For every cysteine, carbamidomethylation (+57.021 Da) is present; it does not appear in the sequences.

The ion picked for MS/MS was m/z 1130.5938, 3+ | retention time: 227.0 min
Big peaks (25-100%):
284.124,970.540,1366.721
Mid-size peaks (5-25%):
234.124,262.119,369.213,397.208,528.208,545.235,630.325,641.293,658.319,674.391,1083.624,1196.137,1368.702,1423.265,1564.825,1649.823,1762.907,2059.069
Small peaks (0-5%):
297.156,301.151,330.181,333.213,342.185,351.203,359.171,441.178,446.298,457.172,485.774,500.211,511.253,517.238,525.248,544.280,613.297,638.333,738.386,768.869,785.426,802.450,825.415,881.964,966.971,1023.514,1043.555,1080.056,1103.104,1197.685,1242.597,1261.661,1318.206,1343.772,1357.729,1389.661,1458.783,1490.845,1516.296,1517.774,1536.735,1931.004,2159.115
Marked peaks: 234.124 = a2, 262.119 = b2, 284.124 = int PDA, 297.156 = int PAQ, 333.213 = y3, 342.185 = int PLM, 359.171 = b3, 397.208 = int PDAI, 446.298 = y4, 457.172 = b4-NH3, 485.774 = y9²⁺, 517.238 = a5, 525.248 = int PAQPM, 528.208 = b5-NH3, 545.235 = b5, 630.325 = a6, 638.333 = int PAQPMI, 641.293 = b6-NH3, 658.319 = b6, 674.391 = y6, 785.426 = y7-NH3, 802.450 = y7, 970.540 = y9, 1043.555 = y28³⁺, 1083.624 = y10, 1103.104 = y19²⁺, 1196.137 = y21²⁺, 1261.661 = y22²⁺, 1318.206 = y23²⁺, 1343.772 = y12, 1366.721 = y24²⁺, 1423.265 = y25²⁺, 1458.783 = y26²⁺, 1490.845 = y13, 1516.296 = y27²⁺, 1564.825 = y28²⁺
Match: NFPDAIPLMGEQALMRDFFLLPAQPMISVK (confidence 99%)
Elemental formula: C156H245N37O41S3
Monoisotopic mass: 3388.7386 Da
Intensity explained: 78%
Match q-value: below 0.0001
Residues whose order the peaks leave open: N1-F2, G10-E11, Q12-D17, F19-L20, P22-A23, P25-M26, S28-K30

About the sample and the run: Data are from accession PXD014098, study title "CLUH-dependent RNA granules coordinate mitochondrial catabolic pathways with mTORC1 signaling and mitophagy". The biological source of the sample is Mus musculus. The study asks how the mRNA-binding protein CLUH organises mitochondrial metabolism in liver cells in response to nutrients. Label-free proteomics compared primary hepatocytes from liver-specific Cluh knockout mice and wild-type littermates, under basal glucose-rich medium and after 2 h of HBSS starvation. Conditions of this sample: material: primary hepatocytes; genotype: liver-specific Cluh knockout. Proteins were cut into peptides with trypsin. Mass spectrometer Q Exactive, fragmentation HCD.